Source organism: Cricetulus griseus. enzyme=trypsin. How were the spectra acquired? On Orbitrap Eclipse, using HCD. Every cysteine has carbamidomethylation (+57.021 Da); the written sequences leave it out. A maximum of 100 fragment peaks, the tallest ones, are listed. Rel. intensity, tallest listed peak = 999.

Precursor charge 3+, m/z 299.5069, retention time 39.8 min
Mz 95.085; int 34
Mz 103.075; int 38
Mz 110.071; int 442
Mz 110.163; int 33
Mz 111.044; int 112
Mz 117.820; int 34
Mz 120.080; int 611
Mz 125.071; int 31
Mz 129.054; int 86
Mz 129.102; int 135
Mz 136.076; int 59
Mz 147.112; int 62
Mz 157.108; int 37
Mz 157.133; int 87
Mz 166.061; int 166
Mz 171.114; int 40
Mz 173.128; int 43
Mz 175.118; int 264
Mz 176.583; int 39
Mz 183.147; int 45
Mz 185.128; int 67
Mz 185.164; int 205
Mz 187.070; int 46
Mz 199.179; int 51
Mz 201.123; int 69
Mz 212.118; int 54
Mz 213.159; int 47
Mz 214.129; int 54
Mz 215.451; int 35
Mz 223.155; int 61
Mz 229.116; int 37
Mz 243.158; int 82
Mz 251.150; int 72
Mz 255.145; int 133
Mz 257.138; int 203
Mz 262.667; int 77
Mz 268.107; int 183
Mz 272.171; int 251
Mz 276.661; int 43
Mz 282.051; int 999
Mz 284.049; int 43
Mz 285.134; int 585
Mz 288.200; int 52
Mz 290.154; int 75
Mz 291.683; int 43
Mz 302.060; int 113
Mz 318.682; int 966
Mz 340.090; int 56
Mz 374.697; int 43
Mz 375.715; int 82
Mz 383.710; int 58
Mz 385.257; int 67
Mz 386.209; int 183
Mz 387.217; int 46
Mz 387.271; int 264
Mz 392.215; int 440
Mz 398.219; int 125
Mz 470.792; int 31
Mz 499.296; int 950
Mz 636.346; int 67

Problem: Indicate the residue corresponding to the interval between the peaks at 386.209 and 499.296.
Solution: Gap: 113.087 | Match: leucine or isoleucine (L/I) | Residue mass: 113.084

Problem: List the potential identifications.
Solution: IFHINPR
Confidence in the match: 99%
Could also be: none

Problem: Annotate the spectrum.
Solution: immonium H = 110.071, immonium F = 120.080, y1-H2O = 157.108, y1 = 175.118, HI-CO internal = 223.155, HI internal = 251.150, y2-NH3 = 255.145, FH-CO internal = 257.138, y2 = 272.171, FH internal = 285.134, y5^2+ = 318.682, y3 = 386.209, y6^2+ = 392.215, b3 = 398.219, y4 = 499.296, y5 = 636.346

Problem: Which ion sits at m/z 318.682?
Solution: Assignment for m/z 318.682: y5^2+, i.e. the last 5 residues (HINPR), charge 2+.

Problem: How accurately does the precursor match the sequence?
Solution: Expected m/z 299.5082; deviation -4.4 ppm.

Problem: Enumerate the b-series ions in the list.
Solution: b3.